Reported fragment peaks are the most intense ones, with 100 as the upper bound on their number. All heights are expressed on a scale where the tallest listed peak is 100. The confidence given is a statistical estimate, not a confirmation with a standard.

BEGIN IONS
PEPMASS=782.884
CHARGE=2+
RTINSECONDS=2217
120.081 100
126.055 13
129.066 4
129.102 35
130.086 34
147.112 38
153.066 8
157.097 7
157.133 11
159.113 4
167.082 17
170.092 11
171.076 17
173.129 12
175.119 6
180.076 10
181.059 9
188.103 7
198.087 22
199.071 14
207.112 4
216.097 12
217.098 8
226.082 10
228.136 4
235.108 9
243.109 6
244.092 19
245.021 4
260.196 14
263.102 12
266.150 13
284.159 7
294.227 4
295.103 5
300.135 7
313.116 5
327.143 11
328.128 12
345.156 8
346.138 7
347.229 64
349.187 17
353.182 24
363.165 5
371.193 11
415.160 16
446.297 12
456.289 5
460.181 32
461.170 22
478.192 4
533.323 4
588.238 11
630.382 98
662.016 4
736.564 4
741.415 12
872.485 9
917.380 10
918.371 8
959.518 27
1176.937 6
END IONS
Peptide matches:
1. QSFDQSNQPSVSLK	99%
Molecular formula: C66H105N19O25
Matched intensity: 72%
Bonds covered: 11 of 13
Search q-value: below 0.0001
Organism: Priestia megaterium
Interpreted peaks: immonium F (120.081); y6 (630.382); y3 (347.229); y1 (147.112); y1-H2O (129.102); y1-NH3 (130.086); b4-H2O (460.181); y9 (959.518); b4-NH3 (461.170); b2-H2O (198.087); int(DQ) (244.092); b2-NH3 (199.071); y2 (260.196); int(PSV-H2O) (266.150); b2 (216.097); int(FD) (263.102); y7-NH3 (741.415); y4 (446.297); b5-H2O (588.238); int(PSVS) (371.193); b8-H2O (917.380); int(SF) (235.108); y8 (872.485); int(SF-H2O) (217.098); b3-H2O (345.156); b3-NH3 (346.138); a2 (188.103); int(PSV) (284.159); int(NQ) (243.109); b3 (363.165); int(SF-CO) (207.112); b4 (478.192); y5 (533.323)

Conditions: The sample was obtained from Priestia megaterium NBRC 15308 = ATCC 14581. Conditions of this sample: strain: NBRC 15308 (ATCC 14581). Enzyme used for proteolysis: trypsin. Measured on Q Exactive.